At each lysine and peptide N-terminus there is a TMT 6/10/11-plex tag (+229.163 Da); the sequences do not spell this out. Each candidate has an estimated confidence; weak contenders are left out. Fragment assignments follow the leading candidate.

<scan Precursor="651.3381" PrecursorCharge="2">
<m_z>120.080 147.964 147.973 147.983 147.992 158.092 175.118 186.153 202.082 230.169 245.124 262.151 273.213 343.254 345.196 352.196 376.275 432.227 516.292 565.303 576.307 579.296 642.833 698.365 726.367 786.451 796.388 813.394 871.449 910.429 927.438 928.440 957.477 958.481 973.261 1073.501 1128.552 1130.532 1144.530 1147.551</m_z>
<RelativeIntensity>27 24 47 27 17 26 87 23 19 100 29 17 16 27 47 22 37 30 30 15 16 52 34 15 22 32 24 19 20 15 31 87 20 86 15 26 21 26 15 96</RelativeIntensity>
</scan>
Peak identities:
whole tag: 230.169
y1: 175.118
b3: 579.296
b1: 345.196
b6: 927.438
b2: 432.227
y2-NH3: 245.124
immonium F: 120.080
y1-NH3: 158.092
b4: 726.367
y8: 957.477
b5: 813.394
y2: 262.151
y5: 576.307
a4: 698.365
Candidates:
1) DSFFSNISR (confident, 99%)
Error: +0.1 ppm
Intensity explained: 40%
Bonds covered: 8 of 8
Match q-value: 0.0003
Source protein: TBC1 domain family member 5 (TBC1D5, A0A8P0TEM5)
Species: Canis lupus
Neutral mass: 1300.662 Da
Order taken from the database: none

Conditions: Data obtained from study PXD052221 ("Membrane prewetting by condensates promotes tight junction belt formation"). The biological material was derived from Canis lupus familiaris. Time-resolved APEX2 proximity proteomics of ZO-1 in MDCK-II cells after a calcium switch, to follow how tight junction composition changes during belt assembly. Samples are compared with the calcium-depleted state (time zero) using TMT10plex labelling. Experimental condition: strain: MDCK-II. Digestion of the proteins employed trypsin. The mass spectrometer was Orbitrap Fusion Lumos.